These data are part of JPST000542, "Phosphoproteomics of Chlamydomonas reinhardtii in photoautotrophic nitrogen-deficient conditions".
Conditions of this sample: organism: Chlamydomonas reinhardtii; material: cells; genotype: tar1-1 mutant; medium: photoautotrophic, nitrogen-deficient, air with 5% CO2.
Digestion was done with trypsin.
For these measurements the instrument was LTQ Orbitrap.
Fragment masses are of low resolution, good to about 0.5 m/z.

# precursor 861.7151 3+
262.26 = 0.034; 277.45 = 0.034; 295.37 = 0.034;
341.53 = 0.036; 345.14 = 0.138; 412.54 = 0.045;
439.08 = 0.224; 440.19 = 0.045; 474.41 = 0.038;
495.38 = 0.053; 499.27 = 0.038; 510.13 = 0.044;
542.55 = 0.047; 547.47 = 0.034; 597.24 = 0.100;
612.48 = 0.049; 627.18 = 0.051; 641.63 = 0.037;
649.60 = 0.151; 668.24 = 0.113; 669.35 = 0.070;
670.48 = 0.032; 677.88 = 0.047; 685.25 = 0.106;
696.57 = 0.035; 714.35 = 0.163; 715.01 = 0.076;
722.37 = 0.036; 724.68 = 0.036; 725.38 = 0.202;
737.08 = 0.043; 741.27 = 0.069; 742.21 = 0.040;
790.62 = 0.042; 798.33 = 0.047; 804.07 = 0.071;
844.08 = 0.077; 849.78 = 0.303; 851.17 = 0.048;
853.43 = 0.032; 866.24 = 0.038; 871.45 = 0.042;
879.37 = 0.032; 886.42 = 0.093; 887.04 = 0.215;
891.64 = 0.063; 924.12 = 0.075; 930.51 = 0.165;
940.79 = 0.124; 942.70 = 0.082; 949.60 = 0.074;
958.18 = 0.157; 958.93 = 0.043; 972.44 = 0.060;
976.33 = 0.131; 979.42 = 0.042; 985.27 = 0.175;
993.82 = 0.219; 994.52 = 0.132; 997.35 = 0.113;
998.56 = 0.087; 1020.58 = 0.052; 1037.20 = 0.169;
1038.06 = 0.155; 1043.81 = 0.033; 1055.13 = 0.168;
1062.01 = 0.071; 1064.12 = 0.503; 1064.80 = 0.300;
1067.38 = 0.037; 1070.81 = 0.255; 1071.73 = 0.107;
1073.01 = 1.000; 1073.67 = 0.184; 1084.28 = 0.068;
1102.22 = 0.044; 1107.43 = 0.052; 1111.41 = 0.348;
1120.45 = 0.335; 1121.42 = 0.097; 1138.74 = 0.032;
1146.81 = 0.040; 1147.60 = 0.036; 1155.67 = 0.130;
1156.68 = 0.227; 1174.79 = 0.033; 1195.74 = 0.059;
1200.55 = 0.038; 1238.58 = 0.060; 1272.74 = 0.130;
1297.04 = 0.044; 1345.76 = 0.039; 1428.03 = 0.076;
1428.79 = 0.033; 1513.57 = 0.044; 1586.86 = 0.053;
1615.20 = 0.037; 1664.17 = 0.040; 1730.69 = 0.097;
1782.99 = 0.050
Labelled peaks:
mz,ion
439.08,y3 +S[Phospho]PR
510.13,y4 +A
597.24,y5 +S
668.24,y6 +A
725.38,y7 +G
997.35,y11
715.01,y16^2
1120.45,y26^2
345.14,b4
685.25,b8
871.45,b10 +DA
942.70,b11 +A
1586.86,b19
851.17,b21^2 +GG
886.42,b22^2 +A
993.82,b25^2 +SGA
1073.01,b27^2 +SA
1156.68,b28^2 +S[Phospho]
714.35,y8-H3PO4
979.42,y11-H2O
737.08,y18-H3PO4^2
853.43,b10-H2O
1238.58,b15-H2O
1064.12,b27-H2O^2
1107.43,b28-H3PO4^2
985.27,b25-H2O^2 or y23^2
1111.41,y26-H2O^2 or y26-NH3^2
1155.67,y27^2 or b14
440.19,y3 iso1
Peptide call: GSEAPATADAAAAATTGTAGGASGASAS[Phospho]PR - 98%
PTMs: phosphorylation on S28 | Elemental formula: C99H164N33O46P | Explained intensity: 46% | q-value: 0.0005 | Precursor neutral mass: 2582.123 Da